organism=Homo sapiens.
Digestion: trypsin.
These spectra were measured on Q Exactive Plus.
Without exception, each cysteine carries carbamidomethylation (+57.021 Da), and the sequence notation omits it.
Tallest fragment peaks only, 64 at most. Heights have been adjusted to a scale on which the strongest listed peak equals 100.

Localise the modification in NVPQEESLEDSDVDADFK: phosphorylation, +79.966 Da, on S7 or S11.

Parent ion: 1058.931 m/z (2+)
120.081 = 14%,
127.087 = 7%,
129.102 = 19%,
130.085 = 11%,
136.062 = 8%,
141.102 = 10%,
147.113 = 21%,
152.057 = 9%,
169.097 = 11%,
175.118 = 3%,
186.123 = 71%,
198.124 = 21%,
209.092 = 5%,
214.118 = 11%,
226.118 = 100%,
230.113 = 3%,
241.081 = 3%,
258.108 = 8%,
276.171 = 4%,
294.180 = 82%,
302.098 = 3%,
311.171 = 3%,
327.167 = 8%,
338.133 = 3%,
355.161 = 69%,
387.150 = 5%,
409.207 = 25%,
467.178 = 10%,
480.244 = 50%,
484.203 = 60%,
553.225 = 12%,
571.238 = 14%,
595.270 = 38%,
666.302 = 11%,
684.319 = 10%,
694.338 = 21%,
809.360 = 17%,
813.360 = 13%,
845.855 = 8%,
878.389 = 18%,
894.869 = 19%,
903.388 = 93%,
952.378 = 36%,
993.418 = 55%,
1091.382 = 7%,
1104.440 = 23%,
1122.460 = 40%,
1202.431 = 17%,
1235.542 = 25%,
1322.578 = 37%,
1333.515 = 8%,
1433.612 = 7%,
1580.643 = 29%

Site = S11; peptide = NVPQEESLEDS[Phospho]DVDADFK. y9 at 1091.382 and y11 at 1333.515 can be matched with the modification on S11, but not with it on S7.

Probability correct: 0.99
Peak annotations: 147.113: y1, 294.180: y2, 409.207: y3, 480.244: y4, 595.270: y5, 694.338: y6, 809.360: y7, 1091.382: y9, 1333.515: y11, 952.378: y16++, 214.118: b2, 311.171: b3, 129.102: y1-H2O, 130.085: y1-NH3, 276.171: y2-H2O, 878.389: y8-H3PO4, 993.418: y9-H3PO4, 1122.460: y10-H3PO4, 1202.431: y10-H2O, 1235.542: y11-H3PO4, 1322.578: y12-H3PO4, 1580.643: y14-H3PO4, 903.388: y16-H3PO4++, 186.123: a2, 198.124: int PQ-CO, 226.118: int PQ, 230.113: int QE-CO, 258.108: int QE, 302.098: int DAD, 355.161: int PQE, 387.150: int QEE, 484.203: int PQEE, 571.238: int PQEES, 684.319: int PQEESL, 120.081: Imm-F